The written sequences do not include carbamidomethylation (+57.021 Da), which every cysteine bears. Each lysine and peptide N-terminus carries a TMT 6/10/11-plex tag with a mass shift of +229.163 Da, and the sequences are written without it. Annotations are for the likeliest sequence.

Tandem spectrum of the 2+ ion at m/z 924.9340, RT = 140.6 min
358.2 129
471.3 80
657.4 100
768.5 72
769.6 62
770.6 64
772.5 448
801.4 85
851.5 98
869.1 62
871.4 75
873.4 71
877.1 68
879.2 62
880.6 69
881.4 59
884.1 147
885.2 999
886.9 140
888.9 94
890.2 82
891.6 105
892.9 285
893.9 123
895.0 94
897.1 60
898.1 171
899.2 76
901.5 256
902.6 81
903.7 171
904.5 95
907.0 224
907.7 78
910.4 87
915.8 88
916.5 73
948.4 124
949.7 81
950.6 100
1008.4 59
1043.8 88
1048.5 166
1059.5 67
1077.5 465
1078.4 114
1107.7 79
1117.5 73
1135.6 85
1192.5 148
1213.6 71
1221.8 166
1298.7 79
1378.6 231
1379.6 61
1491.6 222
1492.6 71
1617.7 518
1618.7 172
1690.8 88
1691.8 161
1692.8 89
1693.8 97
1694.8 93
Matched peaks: b_1 = 358.2, b_2 = 471.3, b_4 = 657.4, b_5 = 772.5, y_7 = 801.4, a_6 = 873.4, b_6 = 901.5, b_6 isotope = 902.6, p-H2O^2+ = 915.8, y_8 = 948.4, b_7 = 1048.5, y_9-H2O = 1059.5, y_9 = 1077.5, y_9 isotope = 1078.4, a_8 = 1107.7, b_8-H2O = 1117.5, b_8 = 1135.6, y_10 = 1192.5, b_9 = 1298.7, y_12 = 1378.6, y_12 isotope = 1379.6, y_13 = 1491.6, y_13 isotope = 1492.6, b_12 = 1617.7, b_12 isotope = 1618.7
Call: QLGEDEFSYGFDGR
Reliability: 99%
Elemental formula: C79[13C]4H118N19[15N]O28; Calculated mass: 1847.8529 Da; Bonds covered: 9 of 13; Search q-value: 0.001; Protein: Heterogeneous nuclear ribonucleoprotein U-like protein 2 (Hnrnpul2, Q00PI9); Observed mass: 1847.853 Da; Cleavage: one end was not made by the enzyme

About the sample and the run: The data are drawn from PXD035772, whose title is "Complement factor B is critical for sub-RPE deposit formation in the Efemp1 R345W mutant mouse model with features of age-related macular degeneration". Organism(s): Mus musculus. Enzymatic digestion was performed using trypsin. The instrument in this experiment was Orbitrap Fusion Lumos; ions were fragmented by CID. Low-resolution MS/MS; allow 0.5 m/z on fragment masses.